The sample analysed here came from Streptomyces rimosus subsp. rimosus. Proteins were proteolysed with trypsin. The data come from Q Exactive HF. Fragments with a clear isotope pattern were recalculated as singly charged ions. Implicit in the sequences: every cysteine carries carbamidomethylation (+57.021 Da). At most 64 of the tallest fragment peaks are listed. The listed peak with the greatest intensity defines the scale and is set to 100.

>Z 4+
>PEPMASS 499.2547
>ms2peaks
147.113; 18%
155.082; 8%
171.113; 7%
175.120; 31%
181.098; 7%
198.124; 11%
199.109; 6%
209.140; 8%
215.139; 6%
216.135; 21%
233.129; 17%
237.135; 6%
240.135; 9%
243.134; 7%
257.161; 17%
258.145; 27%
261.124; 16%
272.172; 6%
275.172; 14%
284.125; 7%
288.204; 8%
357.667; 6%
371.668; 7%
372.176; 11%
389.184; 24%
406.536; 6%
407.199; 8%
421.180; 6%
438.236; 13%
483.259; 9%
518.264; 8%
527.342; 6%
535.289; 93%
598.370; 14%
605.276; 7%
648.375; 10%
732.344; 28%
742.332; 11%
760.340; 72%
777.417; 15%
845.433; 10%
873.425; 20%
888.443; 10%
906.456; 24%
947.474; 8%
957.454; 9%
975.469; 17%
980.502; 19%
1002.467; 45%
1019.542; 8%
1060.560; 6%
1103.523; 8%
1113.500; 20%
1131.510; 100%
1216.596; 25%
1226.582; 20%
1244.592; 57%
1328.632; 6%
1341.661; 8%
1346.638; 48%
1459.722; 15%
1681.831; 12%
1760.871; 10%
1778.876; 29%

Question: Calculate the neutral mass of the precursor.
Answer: Taking the proton mass 1.00728 off the m/z and then multiplying by 4 gives 1992.990 Da.

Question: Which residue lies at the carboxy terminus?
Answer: It is lysine (K).

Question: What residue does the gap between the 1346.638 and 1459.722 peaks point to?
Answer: Difference 113.084, in line with leucine or isoleucine (L/I) (residue mass 113.084).

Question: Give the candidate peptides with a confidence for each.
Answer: {"SKPGEHTTHIEELPYQK": 0.99}

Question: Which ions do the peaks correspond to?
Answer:
| m/z | ion |
|---|---|
| 147.113 | y1+ |
| 275.172 | y2+ |
| 438.236 | y3+ |
| 535.289 | y4+ |
| 648.375 | y5+ |
| 777.417 | y6+ |
| 906.456 | y7+ |
| 1019.542 | y8+ |
| 1681.831 | y14+ |
| 1778.876 | y15+ |
| 216.135 | b2+ |
| 975.469 | b9+ |
| 406.536 | b11+++ |
| 1346.638 | b12+ |
| 1459.722 | b13+ |
| 257.161 | y2-H2O+ |
| 258.145 | y2-NH3+ |
| 518.264 | y4-NH3+ |
| 888.443 | y7-H2O+ |
| 1341.661 | y11-NH3+ |
| 1760.871 | y15-H2O+ |
| 198.124 | b2-H2O+ |
| 199.109 | b2-NH3+ |
| 957.454 | b9-H2O+ |
| 1328.632 | b12-H2O+ |
| 947.474 | a9+ |
| 284.125 | internal-PGE |
| 372.176 | internal-IEE |
| 389.184 | internal-PYQ |

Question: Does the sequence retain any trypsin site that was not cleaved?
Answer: No, none.

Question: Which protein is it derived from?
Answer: Uncharacterized protein (SRIMR7_14960, A0ABY3YZH0), residues 227 to 243.

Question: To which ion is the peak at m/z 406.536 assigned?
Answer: What appears at m/z 406.536 is b11+++, namely the first 11 residues (SKPGEHTTHIE), charge 3+.

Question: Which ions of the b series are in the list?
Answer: b2, b9, b11, b12 and b13.